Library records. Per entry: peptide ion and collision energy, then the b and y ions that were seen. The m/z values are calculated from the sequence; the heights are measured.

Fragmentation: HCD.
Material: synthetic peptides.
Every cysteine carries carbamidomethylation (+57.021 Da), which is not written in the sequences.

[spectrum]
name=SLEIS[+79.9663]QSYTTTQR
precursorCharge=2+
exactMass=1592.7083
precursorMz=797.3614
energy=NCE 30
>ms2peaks
175.12 17 = y1+
201.12 93 = b2+
303.18 10 = y2+
330.17 90 = b3+
404.23 31 = y3+
505.27 53 = y4+
606.32 74 = y5+
769.38 61 = y6+
856.42 100 = y7+
984.47 31 = y8+
1151.47 39 = y9+

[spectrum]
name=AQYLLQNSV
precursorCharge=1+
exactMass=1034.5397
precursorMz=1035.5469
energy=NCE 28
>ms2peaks
200.10 31 = b2+
205.12 6 = y2+
319.16 12 = y3+
363.17 100 = b3+
447.22 24 = y4+
476.25 77 = b4+
560.30 27 = y5+
589.33 56 = b5+
673.39 9 = y6+
717.39 23 = b6+
831.44 9 = b7+
836.45 5 = y7+
918.47 12 = b8+

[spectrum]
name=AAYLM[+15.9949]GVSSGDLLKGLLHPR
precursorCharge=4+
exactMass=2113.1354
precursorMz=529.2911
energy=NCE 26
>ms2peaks
137.08 3 = y3+++
143.08 12 = b2+
175.12 2 = y1+
272.17 7 = y2+
306.14 23 = b3+
346.71 2 = y6++
406.92 3 = y11+++
409.23 6 = y3+
410.76 4 = y7++
419.23 7 = b4+
435.93 5 = y12+++
464.94 23 = y13+++
467.30 3 = y8++
497.96 3 = y14+++
516.97 16 = y15+++
522.31 3 = y4+
523.85 5 = y9++
565.98 51 = y16+++
581.36 3 = y10++
603.67 35 = y17+++
609.87 15 = y11++
623.29 7 = b6+
653.39 21 = y12++
658.03 18 = y18+++
681.71 3 = y19+++
692.42 9 = y6+
696.90 100 = y13++
722.35 3 = b7+
746.44 7 = y14++
774.95 38 = y15++
820.52 2 = y7+
848.46 16 = y16++

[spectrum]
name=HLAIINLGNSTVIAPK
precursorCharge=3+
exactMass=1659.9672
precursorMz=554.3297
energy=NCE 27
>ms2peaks
147.11 9 = y1+
244.17 25 = y2+
251.15 9 = b2+
274.68 9 = b5++
315.20 20 = y3+
322.19 7 = b3+
331.70 12 = b6++
388.24 13 = b7++
416.76 7 = b8++
428.29 14 = y4+
435.27 39 = b4+
473.78 2 = b9++
500.30 6 = y10++
517.29 8 = b10++
527.36 16 = y5+
548.36 32 = b5+
628.40 20 = y6+
662.40 100 = b6+
715.43 25 = y7+
775.48 11 = b7+
829.48 36 = y8+
832.50 13 = b8+
886.50 52 = y9+
946.55 3 = b9+
999.58 3 = y10+

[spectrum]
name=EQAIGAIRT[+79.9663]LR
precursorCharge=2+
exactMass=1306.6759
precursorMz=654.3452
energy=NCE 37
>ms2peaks
175.12 100 = y1+
258.11 75 = b2+
288.20 72 = y2+
329.15 68 = b3+
866.46 24 = y7+
1050.58 12 = y9+

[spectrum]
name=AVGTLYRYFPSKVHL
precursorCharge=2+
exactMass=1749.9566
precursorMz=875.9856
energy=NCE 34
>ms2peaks
171.11 8 = b2+
228.13 3 = b3+
269.16 100 = y2+
329.18 3 = b4+
368.23 10 = y3+
442.27 2 = b5+
496.32 2 = y4+
680.41 5 = y6+
711.90 2 = y11++
741.91 6 = b13++
761.43 9 = b7+
762.42 3 = y12++
810.44 10 = b14++
840.47 2 = y14++
924.49 5 = b8+
1071.56 19 = b9+
1255.65 9 = b11+
1309.71 2 = y10+
1383.74 27 = b12+
1422.79 2 = y11+
1482.81 17 = b13+
1580.86 2 = y13+

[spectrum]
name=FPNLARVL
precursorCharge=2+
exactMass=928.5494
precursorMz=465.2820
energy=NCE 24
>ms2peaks
132.10 3 = y1+
245.13 9 = b2+
343.22 3 = y6++
359.17 4 = b3+
387.27 3 = y3+
391.75 100 = y7++
399.73 4 = b7++
458.31 17 = y4+
472.26 5 = b4+
571.39 9 = y5+
685.44 33 = y6+
782.49 12 = y7+

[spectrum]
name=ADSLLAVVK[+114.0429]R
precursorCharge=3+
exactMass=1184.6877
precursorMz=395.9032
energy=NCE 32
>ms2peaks
175.12 26 = y1+
187.07 25 = b2+
258.67 3 = y3++
274.10 19 = b3+
308.20 4 = y4++
387.19 8 = b4+
417.26 45 = y2+
500.27 7 = b5+
516.33 100 = y3+
571.31 3 = b6+
615.39 70 = y4+
686.43 93 = y5+
799.51 36 = y6+
912.60 1 = y7+

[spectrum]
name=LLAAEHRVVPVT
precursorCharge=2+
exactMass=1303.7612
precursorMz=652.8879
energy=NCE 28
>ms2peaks
120.07 3 = y1+
219.13 3 = y2+
227.18 29 = b2+
298.21 14 = b3+
316.19 100 = y3+
369.25 5 = b4+
396.23 6 = b7++
415.26 6 = y4+
445.76 13 = b8++
495.30 59 = b9++
498.29 3 = b5+
504.29 5 = y9++
539.80 32 = y10++
543.82 27 = b10++
593.36 56 = b11++
596.35 14 = y11++
635.35 5 = b6+
670.42 6 = y6+
791.45 3 = b7+
807.48 16 = y7+
890.52 8 = b8+
936.53 13 = y8+
989.59 95 = b9+
1007.56 16 = y9+
1078.60 32 = y10+
1191.68 2 = y11+

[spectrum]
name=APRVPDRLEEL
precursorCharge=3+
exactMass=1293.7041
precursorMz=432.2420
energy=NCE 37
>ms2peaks
132.10 58 = y1+
169.10 4 = b2+
325.20 19 = b3+
396.73 58 = b7++
424.27 13 = b4+
453.27 14 = b8++
517.79 100 = b9++
563.81 4 = y9++
582.31 41 = b10++
612.34 24 = y10++
636.35 27 = b6+
659.37 4 = y5+
774.40 2 = y6+
871.45 6 = y7+
970.52 2 = y8+

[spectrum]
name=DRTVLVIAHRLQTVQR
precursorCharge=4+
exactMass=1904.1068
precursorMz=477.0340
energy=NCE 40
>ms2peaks
175.12 54 = y1+
252.15 3 = y4++
272.14 7 = b2+
293.17 1 = b5++
303.18 5 = y2+
346.54 9 = y8+++
370.22 5 = y9+++
373.18 17 = b3+
402.25 8 = y3+
450.77 11 = y7++
472.25 56 = b4+
503.29 9 = y4+
519.30 45 = y8++
554.82 100 = y9++
585.34 82 = b5+
611.36 73 = y10++
631.35 7 = y5+
660.90 20 = y11++
684.40 38 = b6+
717.44 1 = y12++
744.44 18 = y6+
797.49 3 = b7+

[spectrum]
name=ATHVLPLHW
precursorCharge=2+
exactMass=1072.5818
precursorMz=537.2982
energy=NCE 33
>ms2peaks
173.09 6 = b2+
205.10 14 = y1+
310.15 90 = b3+
342.16 100 = y2+
409.22 73 = b4+
435.25 15 = b8++
451.26 76 = y7++
455.24 7 = y3+
501.78 12 = y8++
522.30 59 = b5+
552.29 72 = y4+
619.36 16 = b6+
665.38 61 = y5+
732.44 38 = b7+
764.45 28 = y6+
869.50 4 = b8+
901.50 8 = y7+